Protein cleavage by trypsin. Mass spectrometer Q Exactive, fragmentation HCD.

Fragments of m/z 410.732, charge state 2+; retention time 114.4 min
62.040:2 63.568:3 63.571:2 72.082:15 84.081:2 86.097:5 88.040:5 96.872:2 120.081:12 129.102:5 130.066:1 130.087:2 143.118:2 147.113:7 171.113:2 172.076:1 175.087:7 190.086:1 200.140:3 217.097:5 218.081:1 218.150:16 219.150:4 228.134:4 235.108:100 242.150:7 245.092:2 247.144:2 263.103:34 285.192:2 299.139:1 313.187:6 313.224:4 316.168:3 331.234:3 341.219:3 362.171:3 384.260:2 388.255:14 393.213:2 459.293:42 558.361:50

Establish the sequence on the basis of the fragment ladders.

The neutral mass of the precursor (m/z 410.732, 2+) is 819.449 Da.

Here is the y series, read from the C-terminus and starting from water plus a proton (19.018):
y1 147.113: +128.095 = K
y2 218.150: +71.037 = A
y3 331.234: +113.084 = L/I
y4 388.255: +57.021 = G
y5 459.293: +71.038 = A
y6 558.361: +99.068 = V
End of the y ladder to MH+: 262.10 = a gap, perhaps D + F, or M + M

With a proton (1.007) as the starting point, the b ladder from the N-terminus reads:
b2 263.103: +262.096 = a gap, perhaps D + F, or M + M
b3 362.171: +99.068 = V

Sequence with mass gaps: {262.096}VAGLAK. L is written for L/I.

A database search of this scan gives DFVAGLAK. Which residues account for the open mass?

DF accounts for the 262.096 gap (calc. 262.095).
Its calculated mass is 819.449 Da, and the precursor gives 819.449.

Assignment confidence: 99%
Annotation: imm. V 72.082, imm. K-NH3 84.081, imm. L/I 86.097, a_1 88.040, imm. F 120.081, y_1-H2O 129.102, y_1-NH3 130.087, internal VA-CO 143.118, y_1 147.113, internal VA 171.113, y_2-H2O 200.140, y_2 218.150, internal FV-CO 219.150, internal VAG 228.134, a_2 235.108, internal AGL 242.150, b_2-H2O 245.092, internal FV 247.144, b_2 263.103, internal AGLA 313.187, y_3-H2O 313.224, y_3 331.234, internal VAGL 341.219, b_3 362.171, y_4 388.255, y_5 459.293, y_6 558.361